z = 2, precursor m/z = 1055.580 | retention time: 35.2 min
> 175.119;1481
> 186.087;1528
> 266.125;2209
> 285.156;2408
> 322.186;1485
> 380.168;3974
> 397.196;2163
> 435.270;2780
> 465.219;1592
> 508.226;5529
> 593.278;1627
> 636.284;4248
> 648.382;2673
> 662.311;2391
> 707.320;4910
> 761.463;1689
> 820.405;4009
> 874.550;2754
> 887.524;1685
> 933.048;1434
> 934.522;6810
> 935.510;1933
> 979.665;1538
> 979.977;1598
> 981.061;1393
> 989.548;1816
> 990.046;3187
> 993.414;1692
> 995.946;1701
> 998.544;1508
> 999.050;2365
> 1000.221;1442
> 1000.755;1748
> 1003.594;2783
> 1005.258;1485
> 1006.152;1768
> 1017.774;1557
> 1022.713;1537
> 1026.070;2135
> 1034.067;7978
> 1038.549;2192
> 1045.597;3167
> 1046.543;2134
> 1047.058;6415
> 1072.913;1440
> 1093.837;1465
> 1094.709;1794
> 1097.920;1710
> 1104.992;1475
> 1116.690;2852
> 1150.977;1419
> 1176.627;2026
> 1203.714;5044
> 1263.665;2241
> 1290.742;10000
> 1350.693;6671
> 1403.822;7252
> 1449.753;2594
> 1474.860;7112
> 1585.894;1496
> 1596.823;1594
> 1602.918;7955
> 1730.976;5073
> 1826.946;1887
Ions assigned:
175.119	y1
266.125	internal QH
322.186	y2
380.168	b3
435.270	y3
465.219	internal HQQA
508.226	b4
636.284	b5
648.382	y5
707.320	b6
761.463	y6
820.405	b7
874.550	y7
934.522	y16++
989.548	y17-H2O++
990.046	y17-NH3++
998.544	y17++
999.050	y17++ isotope
1003.594	y8
1047.058	parent-NH3++
1203.714	y10
1290.742	y11
1403.822	y12
1474.860	y13
1585.894	y14-NH3
1602.918	y14
1730.976	y15
Proposed peptide: (carb)-AQHQQALSSLELLNVLFR (firm, 99%)
Molecular formula: C93H152N28O28
Theoretical neutral mass: 2109.1331 Da
Source protein: Myb-binding protein 1A (MYBBP1A, Q9BQG0)
Protein positions: 1077-1094
Protein's organism: Homo sapiens
Measured neutral mass: 2109.145 Da
Order not fixed by the main ion series: S9-L10, N14-V15

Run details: The sample was taken from Homo sapiens. Sample details: run type: fraction series; strain: HEK293; material: cells; fraction: 12. Peptides were generated by digestion with trypsin. The method of fragmentation was HCD.